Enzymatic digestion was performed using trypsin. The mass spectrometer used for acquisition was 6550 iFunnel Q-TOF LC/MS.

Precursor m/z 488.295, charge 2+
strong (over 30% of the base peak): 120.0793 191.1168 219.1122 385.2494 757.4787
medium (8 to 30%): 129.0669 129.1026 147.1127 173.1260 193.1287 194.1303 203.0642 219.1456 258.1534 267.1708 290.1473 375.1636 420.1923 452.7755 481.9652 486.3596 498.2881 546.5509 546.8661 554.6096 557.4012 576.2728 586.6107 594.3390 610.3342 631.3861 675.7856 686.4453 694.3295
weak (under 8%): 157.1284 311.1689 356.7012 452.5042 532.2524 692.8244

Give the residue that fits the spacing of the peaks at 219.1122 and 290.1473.
Spacing 71.0351 -> alanine (A), residue mass 71.0371.

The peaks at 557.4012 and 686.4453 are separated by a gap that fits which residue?
The observed gap, 129.0441, agrees with the residue mass of glutamate (E), 129.0426.

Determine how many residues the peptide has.
Its length is 9 residues.

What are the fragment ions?
- 757.4787: y7
- 219.1122: b2
- 191.1168: a2
- 120.0793: F immonium
- 686.4453: y6
- 486.3596: y4
- 129.1026: y1-H2O
- 290.1473: b3
- 452.7755: y8++
- 557.4012: y5
- 147.1127: y1

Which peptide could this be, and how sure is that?
AFAEALLLK
Match confidence: confident

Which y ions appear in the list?
y1, y4, y5, y6, y7 and y8.